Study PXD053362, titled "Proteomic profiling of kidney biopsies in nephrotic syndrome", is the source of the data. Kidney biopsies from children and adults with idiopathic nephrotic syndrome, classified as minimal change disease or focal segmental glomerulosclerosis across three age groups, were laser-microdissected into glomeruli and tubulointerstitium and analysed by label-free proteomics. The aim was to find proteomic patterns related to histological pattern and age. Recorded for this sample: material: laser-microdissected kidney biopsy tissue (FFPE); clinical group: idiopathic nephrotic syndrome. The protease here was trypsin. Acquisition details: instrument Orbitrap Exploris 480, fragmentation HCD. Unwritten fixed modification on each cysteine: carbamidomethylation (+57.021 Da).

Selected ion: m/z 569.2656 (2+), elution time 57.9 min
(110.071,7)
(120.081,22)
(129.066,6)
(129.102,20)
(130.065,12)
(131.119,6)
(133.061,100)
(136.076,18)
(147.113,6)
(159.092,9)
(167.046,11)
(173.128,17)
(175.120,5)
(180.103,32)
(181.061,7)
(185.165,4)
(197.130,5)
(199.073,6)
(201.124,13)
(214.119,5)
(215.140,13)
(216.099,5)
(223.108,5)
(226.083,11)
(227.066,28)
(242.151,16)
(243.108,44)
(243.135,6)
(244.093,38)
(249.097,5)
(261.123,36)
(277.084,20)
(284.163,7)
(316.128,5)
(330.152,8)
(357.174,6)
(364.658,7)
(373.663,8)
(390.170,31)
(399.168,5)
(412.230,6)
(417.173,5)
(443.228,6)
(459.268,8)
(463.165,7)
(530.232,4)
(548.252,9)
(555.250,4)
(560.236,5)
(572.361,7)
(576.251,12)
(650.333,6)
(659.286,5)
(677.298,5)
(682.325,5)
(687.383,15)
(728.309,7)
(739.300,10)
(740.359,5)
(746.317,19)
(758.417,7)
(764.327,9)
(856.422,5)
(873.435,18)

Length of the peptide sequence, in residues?
Number of residues: 9.

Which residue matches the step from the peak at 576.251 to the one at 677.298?
The observed gap, 101.047, agrees with the residue mass of threonine (T), 101.048.

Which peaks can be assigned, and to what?
y(1) +N (133.061) | b(2) +LM(+15.99) (261.123) | b(3) +E (390.170) | b(4) +W (576.251) | b(5) +T (677.298) | b(6) +S (764.327) | y(2)-H2O (243.108) | y(2)-NH3 (244.093) | y(3)-NH3 (357.174) | y(4)-H2O (443.228) | b(2)-CH4SO (197.130) | b(5)-H2O (659.286) | b(6)-H2O (746.317) | a(4) (548.252) | internal-M(+15.99)EW (463.165) | W immonium (159.092)

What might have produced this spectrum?
LM(+15.99)EWTSLQN, probability 99%

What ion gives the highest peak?
m/z 133.061: y(1), the last residue (N), charge 1+.